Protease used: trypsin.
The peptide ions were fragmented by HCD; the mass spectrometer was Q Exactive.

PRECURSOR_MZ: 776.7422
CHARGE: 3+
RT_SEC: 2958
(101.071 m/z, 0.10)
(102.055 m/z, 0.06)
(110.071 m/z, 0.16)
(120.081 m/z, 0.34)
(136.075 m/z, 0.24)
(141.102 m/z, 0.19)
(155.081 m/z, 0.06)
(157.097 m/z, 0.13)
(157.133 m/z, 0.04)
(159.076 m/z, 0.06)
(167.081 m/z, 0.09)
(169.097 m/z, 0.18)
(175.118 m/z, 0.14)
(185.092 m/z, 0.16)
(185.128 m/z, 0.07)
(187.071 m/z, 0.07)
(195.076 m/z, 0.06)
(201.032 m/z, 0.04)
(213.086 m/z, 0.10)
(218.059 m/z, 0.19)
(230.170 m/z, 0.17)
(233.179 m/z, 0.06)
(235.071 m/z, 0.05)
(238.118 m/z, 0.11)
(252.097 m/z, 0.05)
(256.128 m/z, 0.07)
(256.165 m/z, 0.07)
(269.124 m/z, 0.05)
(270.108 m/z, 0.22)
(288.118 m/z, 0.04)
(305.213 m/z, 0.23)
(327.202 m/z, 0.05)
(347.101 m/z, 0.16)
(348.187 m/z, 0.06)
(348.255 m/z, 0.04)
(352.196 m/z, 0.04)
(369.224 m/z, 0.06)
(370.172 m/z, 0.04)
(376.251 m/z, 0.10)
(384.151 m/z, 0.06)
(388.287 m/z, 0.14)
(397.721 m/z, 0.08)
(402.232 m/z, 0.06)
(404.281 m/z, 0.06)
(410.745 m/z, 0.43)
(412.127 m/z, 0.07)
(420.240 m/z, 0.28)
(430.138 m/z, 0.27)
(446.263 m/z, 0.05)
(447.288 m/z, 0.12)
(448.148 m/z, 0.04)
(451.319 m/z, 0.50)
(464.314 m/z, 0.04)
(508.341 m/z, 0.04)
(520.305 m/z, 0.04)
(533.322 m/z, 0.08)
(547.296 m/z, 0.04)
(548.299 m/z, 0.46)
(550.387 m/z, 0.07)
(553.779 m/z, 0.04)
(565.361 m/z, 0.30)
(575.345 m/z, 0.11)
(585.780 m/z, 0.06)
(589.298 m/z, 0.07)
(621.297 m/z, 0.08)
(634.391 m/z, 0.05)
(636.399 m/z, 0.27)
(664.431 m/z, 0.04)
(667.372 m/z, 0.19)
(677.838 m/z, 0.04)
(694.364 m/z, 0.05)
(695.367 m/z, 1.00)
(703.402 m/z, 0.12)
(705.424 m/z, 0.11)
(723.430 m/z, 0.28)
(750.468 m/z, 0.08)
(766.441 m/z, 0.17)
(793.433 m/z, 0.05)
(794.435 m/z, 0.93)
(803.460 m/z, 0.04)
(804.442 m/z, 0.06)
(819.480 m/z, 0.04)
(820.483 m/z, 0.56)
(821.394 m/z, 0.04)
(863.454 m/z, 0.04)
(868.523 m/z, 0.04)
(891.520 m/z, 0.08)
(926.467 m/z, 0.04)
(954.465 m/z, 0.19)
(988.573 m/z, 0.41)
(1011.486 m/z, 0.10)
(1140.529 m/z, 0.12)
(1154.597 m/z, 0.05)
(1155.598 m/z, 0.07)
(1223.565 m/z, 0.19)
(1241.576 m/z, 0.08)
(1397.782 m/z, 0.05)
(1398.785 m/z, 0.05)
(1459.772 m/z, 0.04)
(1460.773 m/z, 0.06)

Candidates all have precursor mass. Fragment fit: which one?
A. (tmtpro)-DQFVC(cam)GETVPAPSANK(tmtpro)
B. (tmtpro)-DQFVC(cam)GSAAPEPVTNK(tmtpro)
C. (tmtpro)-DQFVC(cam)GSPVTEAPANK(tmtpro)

Answer: A
Matching b and y ions: 17 for A, 8 for B and 9 for C.

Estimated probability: 99%
What each peak is:
451.319,y1
565.361,y2
636.399,y3
723.430,y4
820.483,y5
410.745,y5 2+
891.520,y6
446.263,y6 2+
988.573,y7
420.240,b1
548.299,b2
695.367,b3
794.435,b4
954.465,b5
1011.486,b6
1140.529,b7
1241.576,b8
705.424,y4-H2O
803.460,y5-NH3
402.232,y5-NH3 2+
1223.565,b8-H2O
520.305,a2
667.372,a3
766.441,a4
926.467,a5
141.102,int(PA-CO)
157.097,int(PS-CO)
159.076,int(SA)
167.081,int(PS-H2O)
169.097,int(PA)
185.092,int(PS)
187.071,int(GE)
218.059,int(C(cam)G)
238.118,int(APS-H2O)
256.128,int(APS)
270.108,int(GET-H2O)
288.118,int(GET)
347.101,int(C(cam)GE)
370.172,int(PSAN)
448.148,int(C(cam)GET)
101.071,imm Q
102.055,imm E
120.081,imm F
305.213,intact tag